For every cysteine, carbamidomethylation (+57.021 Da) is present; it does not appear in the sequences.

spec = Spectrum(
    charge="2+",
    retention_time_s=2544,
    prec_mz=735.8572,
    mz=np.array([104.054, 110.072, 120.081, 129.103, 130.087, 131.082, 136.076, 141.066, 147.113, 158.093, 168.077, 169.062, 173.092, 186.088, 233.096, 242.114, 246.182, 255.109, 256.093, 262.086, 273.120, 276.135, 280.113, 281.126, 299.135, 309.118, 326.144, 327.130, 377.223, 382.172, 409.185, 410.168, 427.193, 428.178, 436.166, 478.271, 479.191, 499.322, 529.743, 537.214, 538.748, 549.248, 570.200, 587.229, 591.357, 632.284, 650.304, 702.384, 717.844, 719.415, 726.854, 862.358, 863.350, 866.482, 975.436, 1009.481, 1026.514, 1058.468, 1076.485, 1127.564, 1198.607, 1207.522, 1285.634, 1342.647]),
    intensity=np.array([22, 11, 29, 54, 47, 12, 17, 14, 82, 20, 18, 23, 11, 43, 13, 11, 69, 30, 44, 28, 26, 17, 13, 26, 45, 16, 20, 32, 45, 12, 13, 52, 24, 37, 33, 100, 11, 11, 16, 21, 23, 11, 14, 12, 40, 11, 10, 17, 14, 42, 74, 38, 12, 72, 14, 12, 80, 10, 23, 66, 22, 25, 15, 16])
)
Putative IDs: {"QGSATCFQITMVK": "99%"}
Formula: C62H103N17O20S2; Theoretical neutral mass: 1469.7007 Da; Precursor error: -0.6 ppm; Matched intensity: 80%; Bonds covered: 12 of 12; From protein: Sphingolipid C9-methyltransferase 2 (MT2, I1RNL0); Residues the ladder does not order: none
Fragment matches:
147.113	y1
246.182	y2
377.223	y3
478.271	y4
591.357	y5
719.415	y6
866.482	y7
1026.514	y8
1127.564	y9
1198.607	y10
1285.634	y11
1342.647	y12
186.088	b2
273.120	b3
129.103	y1-H2O
130.087	y1-NH3
702.384	y6-NH3
1009.481	y8-NH3
168.077	b2-H2O
169.062	b2-NH3
255.109	b3-H2O
256.093	b3-NH3
326.144	b4-H2O
327.130	b4-NH3
427.193	b5-H2O
428.178	b5-NH3
587.229	b6-H2O
862.358	b8-H2O
975.436	b9-H2O
1076.485	b10-H2O
1207.522	b11-H2O
158.093	a2
726.854	parent-H2O++
173.092	int. AT
233.096	int. TM
262.086	int. TC
276.135	int. FQ
436.166	int. CFQ
537.214	int. TCFQ
549.248	int. CFQI
104.054	Imm-M
120.081	Imm-F

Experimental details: Organism of origin: Fusarium graminearum. Experimental condition: extract: stress granule-enriched fraction. Proteins were cut into peptides with trypsin. Instrument of acquisition: Q Exactive.